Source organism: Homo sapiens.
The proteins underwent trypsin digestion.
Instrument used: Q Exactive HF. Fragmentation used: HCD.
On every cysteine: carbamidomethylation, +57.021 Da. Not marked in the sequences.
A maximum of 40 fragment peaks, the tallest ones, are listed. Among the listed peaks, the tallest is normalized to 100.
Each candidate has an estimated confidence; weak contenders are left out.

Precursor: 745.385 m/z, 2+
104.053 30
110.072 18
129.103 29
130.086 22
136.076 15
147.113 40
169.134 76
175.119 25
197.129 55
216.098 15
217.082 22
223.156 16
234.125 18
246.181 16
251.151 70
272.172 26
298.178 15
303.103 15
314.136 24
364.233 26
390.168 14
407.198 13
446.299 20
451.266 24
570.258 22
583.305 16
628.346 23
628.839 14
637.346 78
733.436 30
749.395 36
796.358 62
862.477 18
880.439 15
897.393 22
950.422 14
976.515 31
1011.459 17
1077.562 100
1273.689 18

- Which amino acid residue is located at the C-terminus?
  Lysine, K.

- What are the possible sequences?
  TDPVTNEGMVTVVK (prob. 0.99)

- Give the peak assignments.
  y1 = 147.113 | y2 = 246.181 | y4 = 446.299 | y7 = 733.436 | y8 = 862.477 | y9 = 976.515 | y10 = 1077.562 | y12 = 1273.689 | y12^2 = 637.346 | b2 = 217.082 | b3 = 314.136 | y1-18 = 129.103 | y1-17 = 130.086 | y12-18^2 = 628.346 | y12-17^2 = 628.839 | b8-18 = 796.358 | internal PV-28 = 169.134 | internal PV = 197.129 | internal TN = 216.098 | internal PVT = 298.178 | imm. M = 104.053
Likely interfering peptide: LHISPSNMTNQNTPEYMEK [z=3] - b2 = 251.151 | b3 = 364.233 | y3 = 407.198 | b4 = 451.266 | y4 = 570.258 | b7 = 749.395 | b8 = 880.439